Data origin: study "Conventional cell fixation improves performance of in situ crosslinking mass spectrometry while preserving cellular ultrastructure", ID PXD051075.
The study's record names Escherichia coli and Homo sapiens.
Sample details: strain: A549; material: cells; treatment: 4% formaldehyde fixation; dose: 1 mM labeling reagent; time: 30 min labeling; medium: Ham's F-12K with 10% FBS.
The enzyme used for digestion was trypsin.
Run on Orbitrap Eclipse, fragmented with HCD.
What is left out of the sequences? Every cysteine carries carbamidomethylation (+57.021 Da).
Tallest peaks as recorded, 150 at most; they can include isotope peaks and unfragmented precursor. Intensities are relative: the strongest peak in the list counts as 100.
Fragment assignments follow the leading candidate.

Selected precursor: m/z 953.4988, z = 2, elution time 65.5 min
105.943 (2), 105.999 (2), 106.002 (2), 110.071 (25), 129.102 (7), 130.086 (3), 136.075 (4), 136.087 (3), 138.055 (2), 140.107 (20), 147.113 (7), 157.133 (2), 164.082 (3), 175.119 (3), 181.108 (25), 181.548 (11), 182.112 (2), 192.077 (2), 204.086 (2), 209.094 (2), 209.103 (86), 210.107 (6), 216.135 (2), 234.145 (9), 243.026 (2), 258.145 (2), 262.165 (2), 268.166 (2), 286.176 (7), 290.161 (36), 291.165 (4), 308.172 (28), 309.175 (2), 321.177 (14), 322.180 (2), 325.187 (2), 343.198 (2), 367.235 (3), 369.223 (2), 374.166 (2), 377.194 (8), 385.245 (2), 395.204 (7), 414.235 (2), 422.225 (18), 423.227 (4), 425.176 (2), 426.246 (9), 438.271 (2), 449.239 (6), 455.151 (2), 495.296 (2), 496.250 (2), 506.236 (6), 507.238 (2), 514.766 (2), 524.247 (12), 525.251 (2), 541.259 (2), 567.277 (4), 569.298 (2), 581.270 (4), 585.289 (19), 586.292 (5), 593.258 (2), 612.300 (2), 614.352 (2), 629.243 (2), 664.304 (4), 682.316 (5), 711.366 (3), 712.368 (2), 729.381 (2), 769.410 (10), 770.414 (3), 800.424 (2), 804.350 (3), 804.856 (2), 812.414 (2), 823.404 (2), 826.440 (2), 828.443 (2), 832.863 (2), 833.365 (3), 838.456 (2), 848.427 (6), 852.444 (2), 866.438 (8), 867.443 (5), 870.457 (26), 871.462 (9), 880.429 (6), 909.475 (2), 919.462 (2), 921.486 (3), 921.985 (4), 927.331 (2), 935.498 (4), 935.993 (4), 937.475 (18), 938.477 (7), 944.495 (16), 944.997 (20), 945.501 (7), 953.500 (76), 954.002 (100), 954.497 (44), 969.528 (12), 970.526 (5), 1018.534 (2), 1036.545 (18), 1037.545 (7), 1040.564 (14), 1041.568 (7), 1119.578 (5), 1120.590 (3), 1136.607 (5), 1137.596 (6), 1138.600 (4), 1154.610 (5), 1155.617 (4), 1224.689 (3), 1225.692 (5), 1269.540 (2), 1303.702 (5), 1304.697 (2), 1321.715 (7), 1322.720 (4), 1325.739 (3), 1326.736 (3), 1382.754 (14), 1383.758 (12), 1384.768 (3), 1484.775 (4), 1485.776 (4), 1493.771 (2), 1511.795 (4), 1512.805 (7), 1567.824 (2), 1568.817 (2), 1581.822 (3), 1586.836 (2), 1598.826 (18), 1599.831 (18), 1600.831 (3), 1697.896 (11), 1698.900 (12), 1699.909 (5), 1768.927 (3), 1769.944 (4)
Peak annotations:
954.002	prec^2+ isotope
209.103	b2
953.500	prec^2+
954.497	prec^2+ 2nd isotope
290.161	b3-H2O
308.172	b3
870.457	y7
181.108	a2
110.071	Imm-H
944.997	prec-H2O^2+ isotope
585.289	y5
1036.545	b10
1598.826	y14
1599.831	y14 isotope
422.225	y4
937.475	b9
944.495	prec-H2O^2+
1382.754	y12
1040.564	y9
321.177	y3
1383.758	y12 isotope
1698.900	y15 isotope
524.247	b5
969.528	y8
1697.896	y15
769.410	y6
234.145	y2
871.462	y7 isotope
377.194	b4-H2O
866.438	b8
1041.568	y9 isotope
147.113	y1
938.477	b9 isotope
1321.715	b12
395.204	b4
129.102	y1-H2O
1037.545	b10 isotope
945.501	prec-H2O^2+ 2nd isotope
286.176	internal-TK(+56.03)
210.107	b2 isotope
449.239	internal-TK(+56.03)Y
506.236	b5-H2O
848.427	b8-H2O
1137.596	b11
586.292	y5 isotope
1699.909	y15 2nd isotope
867.443	b8 isotope
970.526	y8 isotope
1303.702	b12-H2O
682.316	b7
1119.578	b11-H2O
1138.600	b11 isotope
1322.720	b12 isotope
1769.944	y16 isotope
291.165	b3-H2O isotope
1485.776	b13 isotope
423.227	y4 isotope
136.075	Imm-Y
581.270	b6
664.304	b7-H2O
567.277	y5-H2O
1484.775	b13
1511.795	y13
1224.689	y10
770.414	y6 isotope
130.086	y1-NH3
1325.739	y11
1120.590	b11-H2O isotope
1326.736	y11 isotope
1384.768	y12 2nd isotope
1600.831	y14 2nd isotope
367.235	internal-VTK(+56.03)-H2O
1768.927	y16
325.187	internal-GTK(+56.03)-H2O
525.251	b5 isotope
1018.534	b10-H2O
385.245	internal-VTK(+56.03)
414.235	internal-GTK(+56.03)A
1567.824	b14-H2O
268.166	internal-TK(+56.03)-H2O
182.112	a2 isotope
1568.817	b14-H2O isotope
919.462	b9-H2O
322.180	y3 isotope
258.145	internal-AVS
909.475	a9
309.175	b3 isotope
216.135	y2-H2O
852.444	y7-H2O
343.198	internal-GTK(+56.03)
569.298	b11^2+
507.238	b5-H2O isotope
1304.697	b12-H2O isotope
496.250	a5
Rank 1: HAVSEGTK(+56.03)AVTK(+56.03)YTSSK
Assignment confidence: 90%
PTMs: propionylation on K8 and propionylation on K12
Precursor error: -0.7 ppm
Share of listed intensity explained: 85%
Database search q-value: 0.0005
Measured neutral mass: 1904.983 Da